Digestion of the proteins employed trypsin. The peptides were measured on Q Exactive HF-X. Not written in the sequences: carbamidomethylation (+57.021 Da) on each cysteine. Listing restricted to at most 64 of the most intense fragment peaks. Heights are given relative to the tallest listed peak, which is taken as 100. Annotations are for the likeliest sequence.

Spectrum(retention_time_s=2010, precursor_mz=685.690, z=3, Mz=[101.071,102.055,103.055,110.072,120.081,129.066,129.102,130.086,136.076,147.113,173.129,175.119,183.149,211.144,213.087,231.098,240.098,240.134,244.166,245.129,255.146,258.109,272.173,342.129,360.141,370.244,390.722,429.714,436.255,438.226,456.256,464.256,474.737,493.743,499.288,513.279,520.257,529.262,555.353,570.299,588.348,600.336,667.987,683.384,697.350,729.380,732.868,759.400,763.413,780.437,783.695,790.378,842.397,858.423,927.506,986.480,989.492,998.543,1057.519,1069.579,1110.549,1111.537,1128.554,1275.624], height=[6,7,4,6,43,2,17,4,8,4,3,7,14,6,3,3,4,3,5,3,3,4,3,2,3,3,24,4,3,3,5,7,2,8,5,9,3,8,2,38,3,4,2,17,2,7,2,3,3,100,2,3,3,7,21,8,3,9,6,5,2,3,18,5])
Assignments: Q immonium at 101.071, E immonium at 102.055, b2-H2O++ at 120.081, y1 at 175.119, int. PL-CO at 183.149, int. PL at 211.144, int. ET-H2O at 213.087, int. ET at 231.098, int. EQ-H2O at 240.098, b2-NH3 at 240.134, int. FP at 245.129, y2-NH3 at 255.146, int. EQ at 258.109, y2 at 272.173, int. ETE-H2O at 342.129, int. ETE at 360.141, b3 at 370.244, y8++ at 390.722, b7++ at 429.714, y4 at 456.256, y9++ at 464.256, b8++ at 493.743, b4 at 499.288, y5 at 513.279, b9-H2O++ at 520.257, b9++ at 529.262, y6 at 570.299, b5 at 600.336, y7 at 683.384, b6 at 729.380, y8-NH3 at 763.413, y8 at 780.437, b7 at 858.423, y9 at 927.506, b8 at 986.480, y10 at 998.543, b9 at 1057.519, y11 at 1069.579, b10-H2O at 1110.549, b10-NH3 at 1111.537, b10 at 1128.554, b11 at 1275.624
Best hit: KQLETEEQAAFPLGGPSPR
Confidence: near certain
Mods: none; Formula: C90H143N25O30; Calculated monoisotopic mass: 2054.0433 Da; Share of listed intensity explained: 84%